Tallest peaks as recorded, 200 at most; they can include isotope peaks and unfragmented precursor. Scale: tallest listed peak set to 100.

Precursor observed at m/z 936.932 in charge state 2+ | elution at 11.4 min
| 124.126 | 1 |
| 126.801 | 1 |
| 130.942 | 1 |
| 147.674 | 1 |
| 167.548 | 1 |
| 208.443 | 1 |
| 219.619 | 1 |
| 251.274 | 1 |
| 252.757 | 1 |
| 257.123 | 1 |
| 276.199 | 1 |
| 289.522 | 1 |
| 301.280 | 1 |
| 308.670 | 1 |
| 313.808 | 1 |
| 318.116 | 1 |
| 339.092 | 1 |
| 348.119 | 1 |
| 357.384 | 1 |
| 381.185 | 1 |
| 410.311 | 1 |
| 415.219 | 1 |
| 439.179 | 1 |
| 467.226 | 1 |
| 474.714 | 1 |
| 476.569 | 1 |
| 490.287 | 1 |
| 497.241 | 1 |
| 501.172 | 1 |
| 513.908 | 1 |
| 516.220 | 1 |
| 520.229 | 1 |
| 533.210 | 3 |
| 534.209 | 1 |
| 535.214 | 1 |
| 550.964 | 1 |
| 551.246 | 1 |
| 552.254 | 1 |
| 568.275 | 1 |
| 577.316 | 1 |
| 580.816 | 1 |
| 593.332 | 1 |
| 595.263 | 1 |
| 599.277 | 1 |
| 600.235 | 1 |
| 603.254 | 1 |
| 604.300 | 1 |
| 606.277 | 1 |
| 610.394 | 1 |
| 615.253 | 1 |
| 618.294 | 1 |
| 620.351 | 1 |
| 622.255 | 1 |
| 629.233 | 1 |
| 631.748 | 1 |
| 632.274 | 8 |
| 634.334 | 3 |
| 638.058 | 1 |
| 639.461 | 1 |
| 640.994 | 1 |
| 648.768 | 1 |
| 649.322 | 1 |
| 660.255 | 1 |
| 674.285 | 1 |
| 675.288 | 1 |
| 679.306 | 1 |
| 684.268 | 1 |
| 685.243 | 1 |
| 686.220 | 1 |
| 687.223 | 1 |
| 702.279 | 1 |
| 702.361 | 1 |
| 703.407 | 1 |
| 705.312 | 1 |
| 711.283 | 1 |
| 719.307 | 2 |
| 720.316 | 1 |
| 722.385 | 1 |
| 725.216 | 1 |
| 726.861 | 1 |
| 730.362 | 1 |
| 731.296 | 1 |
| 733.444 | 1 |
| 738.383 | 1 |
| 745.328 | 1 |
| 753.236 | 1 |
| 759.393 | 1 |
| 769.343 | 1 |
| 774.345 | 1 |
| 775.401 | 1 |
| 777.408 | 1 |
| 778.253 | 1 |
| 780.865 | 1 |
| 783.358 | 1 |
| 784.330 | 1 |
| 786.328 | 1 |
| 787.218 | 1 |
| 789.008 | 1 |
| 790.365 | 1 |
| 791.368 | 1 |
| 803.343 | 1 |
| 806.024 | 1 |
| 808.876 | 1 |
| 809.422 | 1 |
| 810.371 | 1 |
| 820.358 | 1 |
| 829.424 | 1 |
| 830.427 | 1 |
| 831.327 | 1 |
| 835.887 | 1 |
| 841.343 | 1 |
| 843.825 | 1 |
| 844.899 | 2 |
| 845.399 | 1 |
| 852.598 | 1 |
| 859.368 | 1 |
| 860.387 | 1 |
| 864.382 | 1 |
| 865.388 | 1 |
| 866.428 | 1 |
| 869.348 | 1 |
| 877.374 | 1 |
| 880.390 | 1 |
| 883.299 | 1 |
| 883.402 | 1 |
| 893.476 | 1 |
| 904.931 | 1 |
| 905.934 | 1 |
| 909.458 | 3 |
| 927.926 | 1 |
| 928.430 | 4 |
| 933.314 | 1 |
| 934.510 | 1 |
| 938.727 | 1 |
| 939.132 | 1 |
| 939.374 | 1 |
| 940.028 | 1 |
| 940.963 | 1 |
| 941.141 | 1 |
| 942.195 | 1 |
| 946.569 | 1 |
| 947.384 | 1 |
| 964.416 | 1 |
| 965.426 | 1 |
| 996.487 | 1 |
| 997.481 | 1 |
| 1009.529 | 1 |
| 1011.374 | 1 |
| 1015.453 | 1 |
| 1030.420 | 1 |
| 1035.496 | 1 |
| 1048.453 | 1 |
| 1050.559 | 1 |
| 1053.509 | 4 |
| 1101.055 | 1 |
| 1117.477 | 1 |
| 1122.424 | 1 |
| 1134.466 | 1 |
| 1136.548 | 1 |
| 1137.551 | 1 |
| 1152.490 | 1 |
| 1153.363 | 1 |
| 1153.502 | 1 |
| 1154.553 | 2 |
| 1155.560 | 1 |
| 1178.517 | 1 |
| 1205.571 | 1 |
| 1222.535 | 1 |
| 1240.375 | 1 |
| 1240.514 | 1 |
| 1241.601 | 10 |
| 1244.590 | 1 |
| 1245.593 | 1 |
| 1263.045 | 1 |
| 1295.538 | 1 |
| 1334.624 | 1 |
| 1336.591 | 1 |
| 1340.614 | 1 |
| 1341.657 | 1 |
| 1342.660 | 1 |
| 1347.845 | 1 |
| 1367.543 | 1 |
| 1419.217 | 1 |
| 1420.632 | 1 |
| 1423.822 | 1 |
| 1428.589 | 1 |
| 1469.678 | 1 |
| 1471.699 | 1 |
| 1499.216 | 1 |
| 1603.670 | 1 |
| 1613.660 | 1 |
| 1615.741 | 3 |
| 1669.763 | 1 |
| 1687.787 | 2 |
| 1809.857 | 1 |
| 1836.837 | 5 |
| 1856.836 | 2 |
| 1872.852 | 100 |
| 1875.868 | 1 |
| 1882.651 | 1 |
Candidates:
1. NAAM(+15.99)EVSTGSTSSGSTEIK: 90%
PTMs: oxidation on M4
Formula: C73H125N21O34S
Theoretical neutral mass: 1871.8419 Da
Intensity explained: 74%
Cleavages seen: 14 of 18
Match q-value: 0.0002
Precursor neutral mass: 1871.849 Da
Stretches of unproven order: N1-A2, T11-S12, T16-E17, I18-K19
Fragment assignments:
- b3+, 257.12
- y4+, 490.29
- b5+, 533.21
- b5+ isotope, 534.21
- b5+ 2nd isotope, 535.21
- b6-CH4SO+, 568.28
- y5+, 577.32
- b6-NH3+, 615.25
- b6+, 632.27
- y6+, 634.33
- b7-NH3+, 702.28
- b7+, 719.31
- b7+ isotope, 720.32
- b8-NH3+, 803.34
- y16++, 808.88
- b8+, 820.36
- y17-NH3++, 835.89
- b9-H2O+, 859.37
- b9+, 877.37
- precursor-CH4SO++, 904.93
- y9+, 909.46
- precursor-H2O++, 927.93
- precursor-NH3++, 928.43
- b10-NH3+, 947.38
- b10+, 964.42
- b10+ isotope, 965.43
- y10+, 996.49
- y11-H2O+, 1035.50
- y11+, 1053.51
- b12-H2O+, 1134.47
- y12-H2O+, 1136.55
- y12-NH3+, 1137.55
- b12+, 1152.49
- y12+, 1154.55
- y12+ isotope, 1155.56
- y13+, 1241.60
- b16-CH4SO+, 1420.63
- y15+, 1469.68
- b17+, 1613.66
- y17-H2O+, 1669.76
- y17+, 1687.79
- precursor+, 1872.85

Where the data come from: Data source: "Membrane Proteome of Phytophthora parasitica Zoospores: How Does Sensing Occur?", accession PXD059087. Organism of origin: Phytophthora nicotianae. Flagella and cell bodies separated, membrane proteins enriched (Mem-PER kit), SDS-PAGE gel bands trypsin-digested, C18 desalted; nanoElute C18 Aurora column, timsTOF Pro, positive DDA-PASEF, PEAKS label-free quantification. Recorded for this sample: material: zoospore flagella membrane fraction; time: zoospore stage; medium: V8 liquid medium, then 2% water agar for 7 days, zoospores released in water; extract: membrane-enriched (Mem-PER), SDS-PAGE gel band in-gel tryptic digest. Proteins were cut into peptides with trypsin. Source instrument: timsTOF Pro.